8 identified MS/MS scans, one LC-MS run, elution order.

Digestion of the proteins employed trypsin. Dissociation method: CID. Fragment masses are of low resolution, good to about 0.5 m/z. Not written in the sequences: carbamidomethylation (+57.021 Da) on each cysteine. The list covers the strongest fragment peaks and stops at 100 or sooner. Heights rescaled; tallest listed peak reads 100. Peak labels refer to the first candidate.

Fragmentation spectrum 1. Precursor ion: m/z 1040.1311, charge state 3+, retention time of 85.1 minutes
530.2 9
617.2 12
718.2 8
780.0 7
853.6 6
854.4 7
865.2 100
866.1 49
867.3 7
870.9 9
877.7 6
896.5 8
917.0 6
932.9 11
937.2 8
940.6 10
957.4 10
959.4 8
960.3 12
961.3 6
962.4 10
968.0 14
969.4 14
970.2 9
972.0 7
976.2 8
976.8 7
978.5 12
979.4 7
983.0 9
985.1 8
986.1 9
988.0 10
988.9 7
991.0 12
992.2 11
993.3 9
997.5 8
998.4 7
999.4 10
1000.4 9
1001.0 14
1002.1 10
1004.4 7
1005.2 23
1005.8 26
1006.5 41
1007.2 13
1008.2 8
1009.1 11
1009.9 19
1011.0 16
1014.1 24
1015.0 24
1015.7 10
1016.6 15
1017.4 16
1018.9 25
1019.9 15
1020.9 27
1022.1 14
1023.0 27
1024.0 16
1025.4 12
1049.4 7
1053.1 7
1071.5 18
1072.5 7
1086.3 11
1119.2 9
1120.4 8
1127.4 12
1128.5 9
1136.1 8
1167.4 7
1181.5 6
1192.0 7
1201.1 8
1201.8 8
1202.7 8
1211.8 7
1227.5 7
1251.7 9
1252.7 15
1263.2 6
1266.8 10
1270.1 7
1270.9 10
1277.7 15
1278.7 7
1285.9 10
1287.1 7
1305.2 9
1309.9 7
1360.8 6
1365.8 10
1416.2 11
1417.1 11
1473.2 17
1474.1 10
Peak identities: 530.2 y(4) | 617.2 y(5) +S | 718.2 y(6) +T | 865.2 y(7) +F | 978.5 y(8) +L | 1365.8 y(13) | 992.2 y(18)++ | 1270.9 y(23)++ | 1127.4 b(21)++ | 1201.1 b(22)++ +F | 1251.7 b(23)++ +T | 1416.2 b(26)++ +SEL | 1004.4 b(9)-NH3 | 866.1 y(7) M+1 | 979.4 y(8) M+1
Candidate sequences: {"VYQTSPTDEDEEDDESSAAALFTSELLR": 0.90}

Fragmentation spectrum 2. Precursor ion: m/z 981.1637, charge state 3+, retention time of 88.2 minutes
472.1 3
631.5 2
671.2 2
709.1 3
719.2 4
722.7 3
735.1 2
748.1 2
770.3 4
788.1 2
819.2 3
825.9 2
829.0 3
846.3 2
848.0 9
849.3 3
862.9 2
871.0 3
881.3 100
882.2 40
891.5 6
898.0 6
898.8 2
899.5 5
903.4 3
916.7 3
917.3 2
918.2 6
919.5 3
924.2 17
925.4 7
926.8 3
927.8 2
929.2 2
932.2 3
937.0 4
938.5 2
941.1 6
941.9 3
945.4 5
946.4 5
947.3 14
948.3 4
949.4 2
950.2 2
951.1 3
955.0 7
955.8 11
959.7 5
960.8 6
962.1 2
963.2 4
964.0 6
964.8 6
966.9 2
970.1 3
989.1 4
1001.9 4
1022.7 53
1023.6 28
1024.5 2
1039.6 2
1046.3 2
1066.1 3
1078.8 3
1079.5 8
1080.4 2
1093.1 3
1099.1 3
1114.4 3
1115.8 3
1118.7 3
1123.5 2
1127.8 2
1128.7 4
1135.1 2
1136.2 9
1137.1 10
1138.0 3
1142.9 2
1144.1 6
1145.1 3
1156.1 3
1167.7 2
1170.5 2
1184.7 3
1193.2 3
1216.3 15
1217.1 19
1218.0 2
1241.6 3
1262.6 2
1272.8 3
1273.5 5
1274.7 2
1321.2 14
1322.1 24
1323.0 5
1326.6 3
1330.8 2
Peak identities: 1022.7 y(17)++ | 1079.5 y(18)++ +I | 1136.2 y(19)++ +N | 1216.3 y(20)++ +C | 1321.2 y(22)++ +PL | 881.3 y(22)+++ | 924.2 y(23)+++ +Q
Candidate sequences: {"GDQPLCNIPIENILAVERLEEESFR": 0.90}

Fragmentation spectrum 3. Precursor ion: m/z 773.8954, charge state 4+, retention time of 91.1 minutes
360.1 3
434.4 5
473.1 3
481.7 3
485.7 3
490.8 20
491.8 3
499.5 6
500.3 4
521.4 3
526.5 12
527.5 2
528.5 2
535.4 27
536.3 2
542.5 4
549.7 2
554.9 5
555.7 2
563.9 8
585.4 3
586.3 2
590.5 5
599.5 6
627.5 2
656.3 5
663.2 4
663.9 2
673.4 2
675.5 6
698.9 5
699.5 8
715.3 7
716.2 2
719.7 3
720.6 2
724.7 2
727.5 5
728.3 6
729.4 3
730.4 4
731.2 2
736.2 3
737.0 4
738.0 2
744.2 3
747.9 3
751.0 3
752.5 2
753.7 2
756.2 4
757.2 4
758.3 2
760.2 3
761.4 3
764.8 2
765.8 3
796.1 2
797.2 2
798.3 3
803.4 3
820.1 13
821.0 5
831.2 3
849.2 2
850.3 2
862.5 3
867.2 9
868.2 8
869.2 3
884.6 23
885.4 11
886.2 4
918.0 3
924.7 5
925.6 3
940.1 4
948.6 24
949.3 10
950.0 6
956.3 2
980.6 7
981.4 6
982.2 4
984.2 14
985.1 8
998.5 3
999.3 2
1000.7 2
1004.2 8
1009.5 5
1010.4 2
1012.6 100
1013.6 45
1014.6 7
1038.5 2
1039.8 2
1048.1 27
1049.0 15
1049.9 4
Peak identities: 820.1 y(13)++ | 884.6 y(14)++ +E | 948.6 y(15)++ +Q | 984.2 y(16)++ +A | 1012.6 y(17)++ +G | 1048.1 y(18)++ +A | 998.5 b(9) | 535.4 b(10)++ +A | 867.2 b(8)-H2O | 999.3 b(9) M+1
Candidate sequences: {"EHEAFLASLAGAQEDFNYLLELDKQIK": 0.90}

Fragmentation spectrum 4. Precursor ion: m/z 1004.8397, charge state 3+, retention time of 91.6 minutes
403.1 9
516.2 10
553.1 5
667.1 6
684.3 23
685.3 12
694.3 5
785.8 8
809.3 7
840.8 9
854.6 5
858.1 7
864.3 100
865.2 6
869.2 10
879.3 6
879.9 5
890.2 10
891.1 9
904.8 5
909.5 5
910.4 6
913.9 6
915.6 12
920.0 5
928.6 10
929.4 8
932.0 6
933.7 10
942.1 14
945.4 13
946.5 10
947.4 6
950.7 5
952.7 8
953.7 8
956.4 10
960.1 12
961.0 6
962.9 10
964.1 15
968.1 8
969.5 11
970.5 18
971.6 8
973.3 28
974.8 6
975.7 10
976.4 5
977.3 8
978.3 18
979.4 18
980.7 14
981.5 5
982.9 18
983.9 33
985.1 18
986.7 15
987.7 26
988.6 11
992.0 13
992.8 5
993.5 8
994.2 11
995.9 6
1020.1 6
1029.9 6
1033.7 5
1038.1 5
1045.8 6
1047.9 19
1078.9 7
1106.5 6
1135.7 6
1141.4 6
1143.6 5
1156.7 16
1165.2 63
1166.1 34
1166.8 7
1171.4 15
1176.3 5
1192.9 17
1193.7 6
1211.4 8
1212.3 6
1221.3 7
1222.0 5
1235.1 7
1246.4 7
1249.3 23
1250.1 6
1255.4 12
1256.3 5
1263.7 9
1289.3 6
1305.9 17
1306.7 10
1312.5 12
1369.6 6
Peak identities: 403.1 y(3) +QQK | 516.2 y(4) +I | 1106.5 y(9) | 1165.2 y(20)++ | 684.3 b(6) | 1255.4 b(11) | 1192.9 b(21)++ | 1249.3 b(22)++ +L | 1305.9 b(23)++ +I | 864.3 b(8)-H2O | 685.3 b(6) M+1 | 865.2 b(8)-H2O M+1 | 1256.3 b(11) M+1
Candidate sequences: {"LDDNLLPTEEDPALQELESNFLIQQK": 0.90}

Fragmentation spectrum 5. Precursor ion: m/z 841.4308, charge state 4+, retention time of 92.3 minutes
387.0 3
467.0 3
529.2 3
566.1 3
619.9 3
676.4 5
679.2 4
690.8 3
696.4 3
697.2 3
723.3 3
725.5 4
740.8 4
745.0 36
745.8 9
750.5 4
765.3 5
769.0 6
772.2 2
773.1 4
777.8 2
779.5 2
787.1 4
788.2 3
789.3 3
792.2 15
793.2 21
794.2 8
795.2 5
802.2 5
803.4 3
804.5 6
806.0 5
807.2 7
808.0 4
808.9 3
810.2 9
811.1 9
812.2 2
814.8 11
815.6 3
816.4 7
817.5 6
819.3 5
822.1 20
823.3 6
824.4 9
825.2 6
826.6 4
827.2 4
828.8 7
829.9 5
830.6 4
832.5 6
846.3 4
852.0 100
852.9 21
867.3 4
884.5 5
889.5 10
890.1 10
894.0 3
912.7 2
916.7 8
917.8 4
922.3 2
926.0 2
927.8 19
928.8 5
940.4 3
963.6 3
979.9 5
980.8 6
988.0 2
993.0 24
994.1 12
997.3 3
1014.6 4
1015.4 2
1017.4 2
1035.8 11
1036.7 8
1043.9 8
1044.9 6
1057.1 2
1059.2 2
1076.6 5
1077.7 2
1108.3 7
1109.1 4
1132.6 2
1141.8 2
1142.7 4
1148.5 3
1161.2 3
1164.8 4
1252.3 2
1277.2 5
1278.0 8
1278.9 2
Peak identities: 1043.9 y(17)++ | 852.0 y(21)+++ | 927.8 y(23)+++ +NI | 993.0 y(25)+++ +PV | 810.2 b(7) | 889.5 b(8)-H2O or y(22)+++
Candidate sequences: {"QEEPVNIPQLQQQVETLYHSLLDRAEER": 0.90}

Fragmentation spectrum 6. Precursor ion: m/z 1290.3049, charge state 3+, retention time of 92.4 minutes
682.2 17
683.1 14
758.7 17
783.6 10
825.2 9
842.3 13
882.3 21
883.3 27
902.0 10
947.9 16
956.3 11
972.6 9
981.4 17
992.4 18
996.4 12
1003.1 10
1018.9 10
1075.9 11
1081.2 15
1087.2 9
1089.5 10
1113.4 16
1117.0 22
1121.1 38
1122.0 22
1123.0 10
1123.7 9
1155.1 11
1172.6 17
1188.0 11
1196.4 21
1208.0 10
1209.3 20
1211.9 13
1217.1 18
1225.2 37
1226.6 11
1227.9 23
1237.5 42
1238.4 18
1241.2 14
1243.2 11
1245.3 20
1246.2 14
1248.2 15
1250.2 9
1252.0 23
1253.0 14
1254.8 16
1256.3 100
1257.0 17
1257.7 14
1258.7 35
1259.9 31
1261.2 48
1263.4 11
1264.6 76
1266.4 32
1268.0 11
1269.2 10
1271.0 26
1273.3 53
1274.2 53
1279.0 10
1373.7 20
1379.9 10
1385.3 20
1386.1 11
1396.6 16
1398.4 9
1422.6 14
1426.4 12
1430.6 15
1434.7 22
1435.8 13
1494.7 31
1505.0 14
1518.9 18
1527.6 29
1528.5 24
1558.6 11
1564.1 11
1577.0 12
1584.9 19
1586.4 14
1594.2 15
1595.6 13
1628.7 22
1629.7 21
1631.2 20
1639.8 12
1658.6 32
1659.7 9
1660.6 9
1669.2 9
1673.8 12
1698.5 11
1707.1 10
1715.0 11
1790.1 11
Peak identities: 682.2 y(5) | 882.3 y(7) +TV | 1123.7 y(9) +LQ | 1237.5 y(10) +N | 1558.6 y(13) +YGT | 1673.8 y(14) +D | 1121.1 y(20)++ | 1628.7 b(13) | 1266.4 b(22)++ | 1373.7 b(24)++ +TN | 1494.7 b(26)++ +LQ | 1594.2 b(28)++ +TV | 1658.6 b(29)++ +Q | 1715.0 b(30)++ +L | 1238.4 y(10) M+1 | 1629.7 b(13) M+1
Candidate sequences: {"DLEDETLWVEERLPLAQSADYGTNLQTVQLFM[+15.9949]K": 0.90}

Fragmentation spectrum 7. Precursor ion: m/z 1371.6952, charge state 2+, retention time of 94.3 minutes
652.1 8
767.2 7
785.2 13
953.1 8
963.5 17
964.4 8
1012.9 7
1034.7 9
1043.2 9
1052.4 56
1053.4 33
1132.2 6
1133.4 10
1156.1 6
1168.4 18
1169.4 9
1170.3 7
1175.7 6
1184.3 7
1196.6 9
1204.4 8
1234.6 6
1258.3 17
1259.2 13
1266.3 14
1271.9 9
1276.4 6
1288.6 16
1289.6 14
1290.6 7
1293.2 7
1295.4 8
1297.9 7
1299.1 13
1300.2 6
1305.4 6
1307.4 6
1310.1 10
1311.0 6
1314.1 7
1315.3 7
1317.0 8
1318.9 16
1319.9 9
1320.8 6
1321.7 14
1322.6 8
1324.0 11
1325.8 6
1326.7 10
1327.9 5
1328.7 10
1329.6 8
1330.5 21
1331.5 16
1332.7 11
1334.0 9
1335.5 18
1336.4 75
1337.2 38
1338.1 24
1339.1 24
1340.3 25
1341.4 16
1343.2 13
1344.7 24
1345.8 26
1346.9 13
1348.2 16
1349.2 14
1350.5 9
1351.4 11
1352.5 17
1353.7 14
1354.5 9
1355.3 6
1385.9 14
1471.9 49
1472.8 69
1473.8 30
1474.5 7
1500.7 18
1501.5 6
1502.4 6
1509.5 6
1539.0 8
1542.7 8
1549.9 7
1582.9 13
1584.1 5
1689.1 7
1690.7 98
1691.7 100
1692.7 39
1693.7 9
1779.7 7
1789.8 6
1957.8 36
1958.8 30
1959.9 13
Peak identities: 963.5 y(8) | 1133.4 y(10) +AV | 1204.4 y(11) +A | 1351.4 y(12) +F | 1690.7 y(15) +PEL | 1789.8 y(16) +V | 1957.8 y(18) +PA | 785.2 b(7) | 1052.4 b(10) +PAV | 1779.7 b(17) | 652.1 b(6)-H2O | 767.2 b(7)-H2O | 964.4 y(8) M+1 | 1053.4 b(10) M+1 | 1691.7 y(15) M+1 | 1958.8 y(18) M+1
Candidate sequences: {"EGELQLDPAVPELFAAVNASCVVWK": 0.90}

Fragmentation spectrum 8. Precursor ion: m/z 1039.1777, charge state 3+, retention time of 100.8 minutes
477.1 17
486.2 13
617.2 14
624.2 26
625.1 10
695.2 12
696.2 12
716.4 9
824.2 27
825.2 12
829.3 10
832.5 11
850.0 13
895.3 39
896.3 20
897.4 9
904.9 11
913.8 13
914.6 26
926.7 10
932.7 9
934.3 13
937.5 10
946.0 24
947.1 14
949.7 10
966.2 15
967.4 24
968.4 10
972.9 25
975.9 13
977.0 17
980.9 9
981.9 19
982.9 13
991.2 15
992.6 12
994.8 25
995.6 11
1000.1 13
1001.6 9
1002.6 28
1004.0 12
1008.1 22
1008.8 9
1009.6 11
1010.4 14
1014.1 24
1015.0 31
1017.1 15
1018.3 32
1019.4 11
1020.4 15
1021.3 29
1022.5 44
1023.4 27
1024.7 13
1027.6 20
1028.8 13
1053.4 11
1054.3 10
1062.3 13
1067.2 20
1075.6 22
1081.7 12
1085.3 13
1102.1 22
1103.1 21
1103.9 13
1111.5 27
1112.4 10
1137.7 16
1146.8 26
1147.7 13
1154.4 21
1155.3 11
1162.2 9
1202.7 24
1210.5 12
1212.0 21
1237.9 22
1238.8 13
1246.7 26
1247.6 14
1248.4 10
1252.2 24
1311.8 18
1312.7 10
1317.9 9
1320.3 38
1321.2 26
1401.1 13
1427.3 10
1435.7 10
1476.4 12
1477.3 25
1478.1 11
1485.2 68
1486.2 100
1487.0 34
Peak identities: 477.1 y(4) | 624.2 y(5) +F | 695.2 y(6) +A | 824.2 y(7) +E | 895.3 y(8) +A | 966.2 y(9) +A | 1053.4 y(10) +S | 1154.4 y(11) +T | 1021.3 b(8) | 946.0 b(16)++ | 1075.6 b(19)++ +ATS | 1246.7 b(23)++ | 1320.3 b(24)++ +F | 1435.7 b(26)++ +CA | 1485.2 b(27)++ +V | 625.1 y(5) M+1 | 825.2 y(7) M+1 | 896.3 y(8) M+1 | 1155.3 y(11) M+1
Candidate sequences: {"CLDFWSLVKDNSIIAQATSAAEAFCAVK": 0.99}